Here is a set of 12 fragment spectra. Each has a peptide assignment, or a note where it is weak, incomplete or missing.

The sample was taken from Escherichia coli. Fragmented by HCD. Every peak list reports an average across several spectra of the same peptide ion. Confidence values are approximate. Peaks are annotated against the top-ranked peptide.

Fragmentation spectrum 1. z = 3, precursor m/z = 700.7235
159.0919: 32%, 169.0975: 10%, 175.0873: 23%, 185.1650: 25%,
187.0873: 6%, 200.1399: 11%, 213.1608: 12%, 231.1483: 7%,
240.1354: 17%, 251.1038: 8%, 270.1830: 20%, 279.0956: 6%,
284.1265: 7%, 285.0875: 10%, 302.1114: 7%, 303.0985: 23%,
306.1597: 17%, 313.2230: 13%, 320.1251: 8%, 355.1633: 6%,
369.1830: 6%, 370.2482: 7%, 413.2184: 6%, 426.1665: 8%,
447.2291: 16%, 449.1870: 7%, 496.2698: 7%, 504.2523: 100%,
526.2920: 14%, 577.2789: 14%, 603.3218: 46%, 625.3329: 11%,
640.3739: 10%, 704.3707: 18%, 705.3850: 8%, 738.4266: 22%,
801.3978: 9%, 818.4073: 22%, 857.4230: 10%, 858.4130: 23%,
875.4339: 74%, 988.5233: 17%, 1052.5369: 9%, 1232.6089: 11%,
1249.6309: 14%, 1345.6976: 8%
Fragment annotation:
- y5, 447.23
- y6, 504.25
- y7, 603.32
- y8, 704.37
- y9, 818.41
- y10, 875.43
- y11, 988.52
- y14, 1249.63
- y14 2+, 625.33
- b2, 213.16
- b3, 270.18
- y9-NH3, 801.40
- y10-H2O, 857.42
- y10-NH3, 858.41
- y14-NH3, 1232.61
- y15-NH3, 1345.70
- a2, 185.17
- y8 isotope, 705.39
Peptide: VIGAIGGAVLGGFLGNTVGGGTGR
Estimated confidence: 90%
Runners-up: none
Calculated mass: 2099.1487 Da | Share of listed intensity explained: 58% | Cleavages seen: 10 of 23

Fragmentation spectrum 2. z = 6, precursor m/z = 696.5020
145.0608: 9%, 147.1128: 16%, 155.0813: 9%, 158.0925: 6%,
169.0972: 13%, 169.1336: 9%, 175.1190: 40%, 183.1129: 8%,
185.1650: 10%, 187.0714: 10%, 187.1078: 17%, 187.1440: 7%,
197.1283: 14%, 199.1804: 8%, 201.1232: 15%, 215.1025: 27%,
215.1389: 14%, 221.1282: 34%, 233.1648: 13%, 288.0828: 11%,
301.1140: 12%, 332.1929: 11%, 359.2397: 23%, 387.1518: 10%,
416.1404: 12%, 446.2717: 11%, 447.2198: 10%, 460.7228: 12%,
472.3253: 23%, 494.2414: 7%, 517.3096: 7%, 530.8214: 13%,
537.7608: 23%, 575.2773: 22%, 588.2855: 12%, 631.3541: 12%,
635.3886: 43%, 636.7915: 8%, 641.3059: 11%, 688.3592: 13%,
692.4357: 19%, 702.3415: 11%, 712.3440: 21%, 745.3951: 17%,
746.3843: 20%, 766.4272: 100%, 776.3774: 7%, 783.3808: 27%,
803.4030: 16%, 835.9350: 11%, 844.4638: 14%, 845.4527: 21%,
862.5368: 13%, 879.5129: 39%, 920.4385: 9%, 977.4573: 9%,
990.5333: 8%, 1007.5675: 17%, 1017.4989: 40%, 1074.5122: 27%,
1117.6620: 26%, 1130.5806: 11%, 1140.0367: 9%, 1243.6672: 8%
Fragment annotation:
- y1, 175.12
- y4, 494.24
- y5, 641.31
- y6, 712.34
- y7, 783.38
- y8, 920.44
- y8 2+, 460.72
- y9, 977.46
- y10, 1074.51
- y10 2+, 537.76
- y11 2+, 588.29
- y13 2+, 702.34
- b23 2+, 1140.04
- y1-NH3, 158.09
- y12-H2O 2+, 636.79
- internal-ENG, 301.11
Peptide: VASGEAGGITQHIGAYHVETENGMITFLDTPGHAAFTSMR
Estimated confidence: 90%
Runners-up: none
Calculated mass: 4172.9684 Da | Share of listed intensity explained: 23% | Cleavages seen: 11 of 39

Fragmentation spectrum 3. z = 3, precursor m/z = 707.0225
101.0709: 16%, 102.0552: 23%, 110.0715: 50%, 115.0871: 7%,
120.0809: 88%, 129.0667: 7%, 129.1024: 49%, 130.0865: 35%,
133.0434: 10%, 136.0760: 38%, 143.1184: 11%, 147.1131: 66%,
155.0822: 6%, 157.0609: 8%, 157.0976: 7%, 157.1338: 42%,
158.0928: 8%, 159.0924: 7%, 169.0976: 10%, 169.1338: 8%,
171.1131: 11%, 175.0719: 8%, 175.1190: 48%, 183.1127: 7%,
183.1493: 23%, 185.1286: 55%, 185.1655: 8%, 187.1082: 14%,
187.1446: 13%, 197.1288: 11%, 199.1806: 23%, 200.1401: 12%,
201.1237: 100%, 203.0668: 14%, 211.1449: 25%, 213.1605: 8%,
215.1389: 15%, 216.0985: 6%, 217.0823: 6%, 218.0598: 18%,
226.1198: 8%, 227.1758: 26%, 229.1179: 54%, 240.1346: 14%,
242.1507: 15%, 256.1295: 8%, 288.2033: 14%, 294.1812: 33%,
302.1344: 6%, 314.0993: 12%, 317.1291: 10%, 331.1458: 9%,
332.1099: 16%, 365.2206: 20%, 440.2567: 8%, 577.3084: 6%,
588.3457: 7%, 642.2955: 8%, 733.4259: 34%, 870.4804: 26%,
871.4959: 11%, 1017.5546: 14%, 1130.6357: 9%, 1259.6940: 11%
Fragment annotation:
- y1, 147.11
- y2, 294.18
- y3, 365.22
- y3 2+, 183.11
- y7, 733.43
- y8, 870.48
- y9, 1017.55
- y10, 1130.64
- y11, 1259.69
- b2, 229.12
- y1-H2O, 129.10
- y1-NH3, 130.09
- a2, 201.12
- internal-GP, 155.08
- internal-VG, 157.10
- internal-LA-CO, 157.13
- internal-SD-CO, 175.07
- internal-LA, 185.13
- internal-TL-CO, 187.14
- internal-TL-H2O, 197.13
- internal-SD, 203.07
- internal-TL, 215.14
- internal-ES, 217.08
- internal-GC(cam), 218.06
- internal-GPT, 256.13
- internal-SDV, 302.13
- internal-ESD-H2O, 314.10
- internal-VGC(cam), 317.13
- internal-GC(cam)L, 331.15
- internal-ESD, 332.11
- immonium E, 102.06
- immonium H, 110.07
- immonium F, 120.08
- immonium C(cam), 133.04
- y8 isotope, 871.50
Peptide: VESDVGC(cam)LELFHGPTLAFK
Estimated confidence: 99%
Runners-up: none
Calculated mass: 2118.0456 Da | Share of listed intensity explained: 69% | Cleavages seen: 9 of 18

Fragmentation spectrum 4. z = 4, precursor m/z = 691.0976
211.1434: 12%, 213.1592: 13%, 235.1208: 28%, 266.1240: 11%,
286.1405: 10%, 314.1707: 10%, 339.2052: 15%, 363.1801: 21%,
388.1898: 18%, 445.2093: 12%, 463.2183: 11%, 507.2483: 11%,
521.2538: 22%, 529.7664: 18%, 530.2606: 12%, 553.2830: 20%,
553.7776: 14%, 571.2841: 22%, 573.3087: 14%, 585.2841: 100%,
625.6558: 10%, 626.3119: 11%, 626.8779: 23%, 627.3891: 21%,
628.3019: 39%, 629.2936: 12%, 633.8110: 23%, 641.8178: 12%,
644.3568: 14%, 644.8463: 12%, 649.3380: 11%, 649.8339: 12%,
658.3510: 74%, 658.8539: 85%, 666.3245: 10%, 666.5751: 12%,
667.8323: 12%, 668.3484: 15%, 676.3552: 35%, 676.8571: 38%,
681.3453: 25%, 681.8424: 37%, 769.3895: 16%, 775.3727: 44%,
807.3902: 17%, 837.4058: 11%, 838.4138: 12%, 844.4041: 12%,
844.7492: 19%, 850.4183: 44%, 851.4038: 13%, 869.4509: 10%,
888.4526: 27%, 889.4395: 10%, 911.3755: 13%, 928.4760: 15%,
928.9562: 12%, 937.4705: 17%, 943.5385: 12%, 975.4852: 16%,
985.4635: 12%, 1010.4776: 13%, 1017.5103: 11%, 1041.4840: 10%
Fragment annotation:
- y4, 571.28
- y4 2+, 286.14
- y5, 628.30
- y6, 775.37
- y6 2+, 388.19
- y7, 888.45
- y8, 975.49
- y23 3+, 850.42
- y24 4+, 666.32
- b2, 213.16
- b16 2+, 837.41
- b18 2+, 937.47
- b18-H2O 2+, 928.48
- b18-NH3 2+, 928.96
- y24 4+ isotope, 666.58
Peptide: VLDEGTQKNDRTGTGTLSIFGHQMR
Estimated confidence: 90%
Runners-up: none
Calculated mass: 2760.3613 Da | Share of listed intensity explained: 24% | Cleavages seen: 8 of 24

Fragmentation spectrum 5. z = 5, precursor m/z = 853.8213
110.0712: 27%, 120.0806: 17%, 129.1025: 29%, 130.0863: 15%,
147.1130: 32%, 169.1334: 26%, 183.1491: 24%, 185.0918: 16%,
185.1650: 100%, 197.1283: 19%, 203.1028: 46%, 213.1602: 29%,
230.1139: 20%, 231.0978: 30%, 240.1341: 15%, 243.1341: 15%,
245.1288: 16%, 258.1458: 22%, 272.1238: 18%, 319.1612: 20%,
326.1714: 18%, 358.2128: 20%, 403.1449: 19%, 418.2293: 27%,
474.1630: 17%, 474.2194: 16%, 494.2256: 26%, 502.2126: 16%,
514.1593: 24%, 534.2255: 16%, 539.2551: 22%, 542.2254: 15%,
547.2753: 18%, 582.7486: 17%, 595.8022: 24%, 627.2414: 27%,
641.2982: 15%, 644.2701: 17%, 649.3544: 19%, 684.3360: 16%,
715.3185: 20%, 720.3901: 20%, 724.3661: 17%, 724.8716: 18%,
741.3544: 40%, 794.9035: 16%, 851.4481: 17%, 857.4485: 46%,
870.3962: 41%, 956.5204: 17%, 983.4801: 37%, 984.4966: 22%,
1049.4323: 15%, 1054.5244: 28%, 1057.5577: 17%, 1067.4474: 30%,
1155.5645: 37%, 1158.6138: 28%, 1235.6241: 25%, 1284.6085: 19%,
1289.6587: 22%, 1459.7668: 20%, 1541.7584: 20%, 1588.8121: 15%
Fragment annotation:
- y1, 147.11
- y6, 649.35
- y7, 720.39
- y8, 857.45
- y9, 956.52
- y10, 1057.56
- y11, 1158.61
- y12, 1289.66
- y14, 1459.77
- y15, 1588.81
- y15 2+, 794.90
- y16 2+, 851.45
- y1-H2O, 129.10
- y1-NH3, 130.09
- y2-NH3, 258.15
- y3-H2O, 358.21
- immonium H, 110.07
- immonium F, 120.08
Peptide: VSNASC(cam)TTN(deam)C(cam)LAPLAKVIN(deam)DN(deam)FGIIEGLMTTVHATTATQK
Estimated confidence: 25%
Runners-up: VSN(deam)ASC(cam)TTN(deam)C(cam)LAPLAKVIN(deam)DNFGIIEGLMTTVHATTATQK (20%); VSN(deam)ASC(cam)TTN(deam)C(cam)LAPLAKVINDN(deam)FGIIEGLMTTVHATTATQK (20%); VSN(deam)ASC(cam)TTNC(cam)LAPLAKVIN(deam)DN(deam)FGIIEGLMTTVHATTATQK (20%)
The doubt is over which residue is modified.

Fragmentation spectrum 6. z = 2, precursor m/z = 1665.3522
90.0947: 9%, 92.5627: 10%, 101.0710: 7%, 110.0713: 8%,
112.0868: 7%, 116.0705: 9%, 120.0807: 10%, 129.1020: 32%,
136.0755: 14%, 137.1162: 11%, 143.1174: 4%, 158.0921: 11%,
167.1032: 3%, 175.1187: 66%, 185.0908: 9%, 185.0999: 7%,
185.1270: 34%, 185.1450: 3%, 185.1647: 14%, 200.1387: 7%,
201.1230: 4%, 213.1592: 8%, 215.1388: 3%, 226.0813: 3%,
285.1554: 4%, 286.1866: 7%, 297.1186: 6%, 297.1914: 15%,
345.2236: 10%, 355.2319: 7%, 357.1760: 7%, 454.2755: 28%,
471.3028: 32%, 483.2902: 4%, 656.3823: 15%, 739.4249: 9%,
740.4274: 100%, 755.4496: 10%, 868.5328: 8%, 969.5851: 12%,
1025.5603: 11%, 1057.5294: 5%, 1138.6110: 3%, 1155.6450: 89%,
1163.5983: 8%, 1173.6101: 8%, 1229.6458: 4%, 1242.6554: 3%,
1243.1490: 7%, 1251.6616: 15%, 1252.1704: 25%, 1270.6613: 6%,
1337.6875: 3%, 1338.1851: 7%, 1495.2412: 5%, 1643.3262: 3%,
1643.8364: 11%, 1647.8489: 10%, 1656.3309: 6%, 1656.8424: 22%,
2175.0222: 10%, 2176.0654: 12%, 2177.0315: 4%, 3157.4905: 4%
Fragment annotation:
- y1, 175.12
- y4, 471.30
- y6, 656.38
- y7, 755.45
- y8, 868.53
- y9, 969.59
- y11, 1155.65
- y12, 1270.66
- y22 2+, 1173.61
- y23 2+, 1251.66
- b2, 213.16
- y1-NH3, 158.09
- y2-NH3, 286.19
- y4-NH3, 454.28
- y11-NH3, 1138.61
- y23-H2O 2+, 1242.66
- y23-NH3 2+, 1243.15
- a2, 185.16
- prec-H2O 2+, 1656.33
- prec-NH3 2+, 1656.84
- internal-PS, 185.09
- internal-IA, 185.13
- internal-AK, 200.14
- internal-SI, 201.12
- internal-TL, 215.14
- internal-VGQ, 285.16
- internal-PAK, 297.19
- internal-LEN, 357.18
- immonium Q, 101.07
- immonium R-NH3, 112.09
- immonium Y, 136.08
- y23 2+ isotope, 1252.17
Peptide: VLENAEGDRTTPSIIAYTQDGETLVGQPAKR
Estimated confidence: 90%
Runners-up: none
Calculated mass: 3328.6899 Da | Share of listed intensity explained: 60% | Cleavages seen: 11 of 30

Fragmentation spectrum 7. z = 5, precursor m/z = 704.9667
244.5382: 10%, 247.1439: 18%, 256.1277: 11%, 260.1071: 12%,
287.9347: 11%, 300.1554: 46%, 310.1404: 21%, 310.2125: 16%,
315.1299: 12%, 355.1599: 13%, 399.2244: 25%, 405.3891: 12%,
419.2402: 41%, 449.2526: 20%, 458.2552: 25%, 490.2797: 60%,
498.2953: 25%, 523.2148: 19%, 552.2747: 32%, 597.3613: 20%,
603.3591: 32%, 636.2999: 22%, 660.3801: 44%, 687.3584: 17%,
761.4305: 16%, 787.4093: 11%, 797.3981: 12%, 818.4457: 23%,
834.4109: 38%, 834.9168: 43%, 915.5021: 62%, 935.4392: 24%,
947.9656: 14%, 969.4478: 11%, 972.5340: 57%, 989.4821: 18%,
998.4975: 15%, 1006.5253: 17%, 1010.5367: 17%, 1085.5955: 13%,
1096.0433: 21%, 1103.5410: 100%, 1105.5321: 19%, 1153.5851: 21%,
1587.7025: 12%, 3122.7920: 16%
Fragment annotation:
- y3, 419.24
- y4, 490.28
- y5, 603.36
- y6, 660.38
- y7, 761.43
- y8, 818.45
- y9, 915.50
- y9 2+, 458.26
- y10, 972.53
- y11, 1085.60
- b2, 247.14
- b8, 969.45
- b14 2+, 834.92
- b16 2+, 947.97
- b17 2+, 998.50
- y9-H2O 2+, 449.25
- b17-H2O 2+, 989.48
- internal-PGT, 256.13
- internal-PVI, 310.21
Peptide: VFIEHNDNFRLPAN(deam)PETPVIMIGPGTGIAPFR
Estimated confidence: 65%
Runners-up: VFIEHN(deam)DNFRLPANPETPVIMIGPGTGIAPFR (10%); VFIEHNDN(deam)FRLPANPETPVIMIGPGTGIAPFR (10%)
The doubt is over which residue is modified.

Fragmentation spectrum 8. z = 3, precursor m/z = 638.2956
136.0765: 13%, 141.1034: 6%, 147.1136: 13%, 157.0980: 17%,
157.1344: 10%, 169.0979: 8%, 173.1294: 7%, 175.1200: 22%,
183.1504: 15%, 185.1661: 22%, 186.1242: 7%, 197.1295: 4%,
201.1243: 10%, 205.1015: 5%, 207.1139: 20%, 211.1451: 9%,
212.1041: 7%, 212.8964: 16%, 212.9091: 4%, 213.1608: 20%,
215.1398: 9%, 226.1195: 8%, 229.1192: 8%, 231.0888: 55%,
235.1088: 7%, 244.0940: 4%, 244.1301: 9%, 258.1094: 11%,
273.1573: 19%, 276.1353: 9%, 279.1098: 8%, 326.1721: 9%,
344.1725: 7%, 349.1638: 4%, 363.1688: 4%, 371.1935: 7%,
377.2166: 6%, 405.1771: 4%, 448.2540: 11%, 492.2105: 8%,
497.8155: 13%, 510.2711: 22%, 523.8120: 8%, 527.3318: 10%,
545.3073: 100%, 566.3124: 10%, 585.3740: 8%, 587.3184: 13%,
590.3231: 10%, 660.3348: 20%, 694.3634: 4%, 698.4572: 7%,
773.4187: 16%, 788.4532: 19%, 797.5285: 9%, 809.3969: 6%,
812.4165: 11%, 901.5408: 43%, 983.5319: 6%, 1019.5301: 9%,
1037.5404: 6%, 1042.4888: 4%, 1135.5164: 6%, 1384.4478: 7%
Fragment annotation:
- y1, 175.12
- y3, 377.22
- y4, 448.25
- y5, 545.31
- y5 2+, 273.16
- y6, 660.33
- y7, 773.42
- b2, 213.16
- b10-H3PO4, 1042.49
- a2, 185.17
- internal-LDP, 326.17
- internal-PATT, 371.19
Peptide: VLLC(cam)DEAT(ph)SALDPATTR
Estimated confidence: 55%
Runners-up: VLLC(cam)DEATS(ph)ALDPATTR (35%)
The doubt is over which residue is modified.

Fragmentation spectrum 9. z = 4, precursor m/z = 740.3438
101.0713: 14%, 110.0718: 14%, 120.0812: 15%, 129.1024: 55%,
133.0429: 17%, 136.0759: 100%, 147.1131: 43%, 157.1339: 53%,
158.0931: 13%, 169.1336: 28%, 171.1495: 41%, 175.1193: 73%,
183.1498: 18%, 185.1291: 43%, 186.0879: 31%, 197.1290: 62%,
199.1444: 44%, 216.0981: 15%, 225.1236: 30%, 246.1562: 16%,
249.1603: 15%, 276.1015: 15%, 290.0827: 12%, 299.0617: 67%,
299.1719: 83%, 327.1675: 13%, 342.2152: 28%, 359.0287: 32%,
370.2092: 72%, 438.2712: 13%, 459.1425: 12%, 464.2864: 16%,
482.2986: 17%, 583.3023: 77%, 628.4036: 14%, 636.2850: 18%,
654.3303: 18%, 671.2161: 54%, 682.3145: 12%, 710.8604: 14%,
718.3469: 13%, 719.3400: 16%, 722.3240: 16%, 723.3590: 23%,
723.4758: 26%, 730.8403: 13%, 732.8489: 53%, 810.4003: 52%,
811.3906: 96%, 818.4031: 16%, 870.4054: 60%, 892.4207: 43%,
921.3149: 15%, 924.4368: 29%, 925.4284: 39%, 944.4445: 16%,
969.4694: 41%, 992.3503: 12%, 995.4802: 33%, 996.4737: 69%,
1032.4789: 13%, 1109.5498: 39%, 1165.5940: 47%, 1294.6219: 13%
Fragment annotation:
- y1, 175.12
- y5, 654.33
- y7, 870.41
- y8, 969.47
- y10, 1165.59
- y10 2+, 583.30
- y13 2+, 710.86
- y1-NH3, 158.09
- a2, 129.10
- internal-TGG, 216.10
- internal-M(ox)GA, 276.10
- internal-PAPVV, 464.29
- immonium Q, 101.07
- immonium H, 110.07
- immonium Y, 136.08
Peptide: VGDKDTGPN(deam)TGGM(ox)GAYSPAPVVTDDVHQR
Estimated confidence: 60%
Runners-up: none

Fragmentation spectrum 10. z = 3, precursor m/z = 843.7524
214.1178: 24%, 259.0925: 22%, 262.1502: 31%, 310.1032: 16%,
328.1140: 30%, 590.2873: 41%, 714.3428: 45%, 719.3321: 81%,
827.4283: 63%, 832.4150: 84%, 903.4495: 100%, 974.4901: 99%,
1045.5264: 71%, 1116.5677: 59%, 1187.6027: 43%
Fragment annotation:
- y2, 262.15
- y5, 590.29
- y6, 719.33
- y7, 832.42
- y8, 903.45
- y9, 974.49
- y10, 1045.53
- y11, 1116.57
- y12, 1187.60
- b7, 714.34
- b8, 827.43
- internal-AAA, 214.12
- internal-EE, 259.09
Peptide: VTQQN(deam)AALVEESAAAAAALEEQASR
Estimated confidence: 90%
Runners-up: none
Calculated mass: 2528.2354 Da | Share of listed intensity explained: 94% | Cleavages seen: 11 of 24

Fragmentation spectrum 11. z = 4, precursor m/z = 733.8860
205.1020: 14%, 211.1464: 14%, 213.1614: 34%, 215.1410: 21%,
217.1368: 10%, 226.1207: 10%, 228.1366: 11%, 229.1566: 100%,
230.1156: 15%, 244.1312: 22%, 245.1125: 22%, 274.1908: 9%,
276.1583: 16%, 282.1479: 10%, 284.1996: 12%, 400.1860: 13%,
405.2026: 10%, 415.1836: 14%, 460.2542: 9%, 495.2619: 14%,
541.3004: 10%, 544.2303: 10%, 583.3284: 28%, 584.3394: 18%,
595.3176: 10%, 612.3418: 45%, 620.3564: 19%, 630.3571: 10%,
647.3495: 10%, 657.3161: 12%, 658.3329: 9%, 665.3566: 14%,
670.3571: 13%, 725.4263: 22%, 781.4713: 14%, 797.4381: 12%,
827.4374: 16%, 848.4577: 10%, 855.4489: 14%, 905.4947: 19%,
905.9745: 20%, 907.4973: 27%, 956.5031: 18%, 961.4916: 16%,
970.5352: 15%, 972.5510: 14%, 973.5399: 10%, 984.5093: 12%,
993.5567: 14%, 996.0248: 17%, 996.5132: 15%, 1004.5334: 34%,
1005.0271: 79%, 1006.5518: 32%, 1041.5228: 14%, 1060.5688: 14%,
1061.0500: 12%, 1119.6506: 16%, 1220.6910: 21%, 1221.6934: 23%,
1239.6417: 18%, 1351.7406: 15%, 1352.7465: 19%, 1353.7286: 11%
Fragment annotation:
- y2, 276.16
- y3, 405.20
- y5, 665.36
- y10, 1221.69
- y11, 1352.75
- y14 2+, 855.45
- y15 2+, 905.97
- y16 2+, 956.50
- y17 2+, 1005.03
- y17 3+, 670.36
- b2, 213.16
- b3, 284.20
- b5, 541.30
- b6, 612.34
- b7, 725.43
- y5-H2O, 647.35
- y17-H2O 2+, 996.02
- y17-NH3 2+, 996.51
- b6-NH3, 595.32
- b10-NH3, 1004.53
- a6, 584.34
- internal-TL, 215.14
- internal-QP, 226.12
- internal-N(deam)K, 244.13
- internal-AEQA, 400.19
- internal-PTTD, 415.18
- internal-PTTDE, 544.23
- internal-PTTDEL, 657.32
- y11 isotope, 1353.73
Peptide: VLAEQALAQPTTDELMTLVN(deam)KFIEEK
Estimated confidence: 75%
Runners-up: VLAEQALAQ(deam)PTTDELMTLVNKFIEEK (20%)
The doubt is over which residue is modified.

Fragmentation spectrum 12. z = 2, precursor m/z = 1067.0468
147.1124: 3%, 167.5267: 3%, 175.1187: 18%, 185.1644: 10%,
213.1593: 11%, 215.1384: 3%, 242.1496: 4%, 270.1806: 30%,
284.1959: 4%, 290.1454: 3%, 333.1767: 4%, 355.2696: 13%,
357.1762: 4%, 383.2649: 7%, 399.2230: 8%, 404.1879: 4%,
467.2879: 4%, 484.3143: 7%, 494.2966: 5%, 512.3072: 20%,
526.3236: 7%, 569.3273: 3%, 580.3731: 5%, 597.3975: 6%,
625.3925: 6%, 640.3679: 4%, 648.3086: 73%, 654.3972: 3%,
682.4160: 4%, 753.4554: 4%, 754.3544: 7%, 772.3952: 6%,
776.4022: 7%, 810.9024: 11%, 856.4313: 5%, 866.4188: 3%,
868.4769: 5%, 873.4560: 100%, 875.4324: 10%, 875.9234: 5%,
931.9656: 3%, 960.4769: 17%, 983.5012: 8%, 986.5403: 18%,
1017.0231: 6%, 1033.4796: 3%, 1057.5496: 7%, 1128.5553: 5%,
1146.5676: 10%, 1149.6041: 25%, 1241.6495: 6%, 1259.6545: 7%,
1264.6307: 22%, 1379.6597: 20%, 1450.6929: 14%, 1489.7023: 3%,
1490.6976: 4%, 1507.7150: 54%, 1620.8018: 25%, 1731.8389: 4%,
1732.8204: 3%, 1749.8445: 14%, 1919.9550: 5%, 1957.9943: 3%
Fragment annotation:
- y1, 175.12
- y2, 290.15
- y15 2+, 875.92
- b2, 213.16
- b3, 270.18
- b4, 383.26
- b5, 512.31
- b6, 625.39
- b7, 682.42
- b8, 753.46
- b9, 868.48
- b10, 983.50
- b11, 1146.57
- b12, 1259.65
- y7-H2O, 856.43
- y13-H2O, 1490.70
- y15-H2O, 1732.82
- b5-H2O, 494.30
- b11-H2O, 1128.56
- b12-H2O, 1241.65
- a2, 185.16
- a4, 355.27
- a5, 484.31
- a6, 597.40
- internal-LGA, 242.15
- internal-LGL, 284.20
- internal-LGAD, 357.18
Peptide: VLGLELGADDYLPKPFN(deam)DR
Estimated confidence: 99%
Runners-up: none
Calculated mass: 2132.0790 Da | Share of listed intensity explained: 30% | Cleavages seen: 13 of 18